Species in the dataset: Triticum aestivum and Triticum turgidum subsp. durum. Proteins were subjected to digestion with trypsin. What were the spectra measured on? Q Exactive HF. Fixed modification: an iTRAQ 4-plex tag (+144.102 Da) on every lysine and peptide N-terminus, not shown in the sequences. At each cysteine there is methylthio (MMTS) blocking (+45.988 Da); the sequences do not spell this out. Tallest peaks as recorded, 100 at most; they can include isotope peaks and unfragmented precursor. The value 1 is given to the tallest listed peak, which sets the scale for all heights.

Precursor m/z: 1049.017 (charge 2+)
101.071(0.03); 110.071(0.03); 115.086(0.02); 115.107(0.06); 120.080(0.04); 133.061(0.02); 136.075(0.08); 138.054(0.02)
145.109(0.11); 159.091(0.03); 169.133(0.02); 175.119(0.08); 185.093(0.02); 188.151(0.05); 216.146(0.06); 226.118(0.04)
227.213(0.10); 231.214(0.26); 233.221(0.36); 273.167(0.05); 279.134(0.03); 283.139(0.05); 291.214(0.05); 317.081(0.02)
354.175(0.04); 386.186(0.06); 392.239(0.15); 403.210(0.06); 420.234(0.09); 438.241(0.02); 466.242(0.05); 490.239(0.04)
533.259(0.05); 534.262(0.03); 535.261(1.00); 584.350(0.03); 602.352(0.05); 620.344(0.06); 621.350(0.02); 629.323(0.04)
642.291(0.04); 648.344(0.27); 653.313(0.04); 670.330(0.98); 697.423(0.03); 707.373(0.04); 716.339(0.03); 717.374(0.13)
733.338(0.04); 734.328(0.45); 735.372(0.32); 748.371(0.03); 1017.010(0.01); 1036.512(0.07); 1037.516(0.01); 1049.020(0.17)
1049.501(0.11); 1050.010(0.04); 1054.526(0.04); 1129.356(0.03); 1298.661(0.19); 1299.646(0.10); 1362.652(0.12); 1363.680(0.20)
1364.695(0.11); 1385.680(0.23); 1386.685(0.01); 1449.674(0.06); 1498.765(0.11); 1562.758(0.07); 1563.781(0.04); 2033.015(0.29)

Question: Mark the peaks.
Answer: 115.107 (reporter ion) | 120.080 (immonium F) | 145.109 (tag ion) | 175.119 (y_1) | 185.093 (int. SP) | 188.151 (a_1) | 216.146 (b_1) | 273.167 (b_2) | 386.186 (y_3-17) | 392.239 (a_3) | 403.210 (y_3) | 420.234 (b_3) | 490.239 (y_4) | 535.261 (b_4) | 620.344 (a_5) | 621.350 (a_5 M+1) | 629.323 (int. PFGLVD) | 648.344 (b_5) | 670.330 (y_6-64) | 716.339 (y_13-18^2+) | 717.374 (b_6-18) | 734.328 (y_6) | 735.372 (b_6) | 1017.010 (precursor-64^2+) | 1036.512 (b_9) | 1037.516 (b_9 M+1) | 1054.526 (y_10-64) | 1362.652 (y_12) | 1363.680 (b_12) | 1364.695 (b_12 M+1) | 1385.680 (y_13-64) | 1386.685 (y_13-64 M+1) | 1449.674 (y_13) | 1498.765 (y_14-64) | 1562.758 (y_14)

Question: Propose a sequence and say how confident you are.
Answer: AGFDISPFGLVDPM(+15.99)SPMR
Reliability: 0.99
Other contenders: none in contention

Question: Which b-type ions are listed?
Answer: b1, b2, b3, b4, b5, b6, b9 and b12.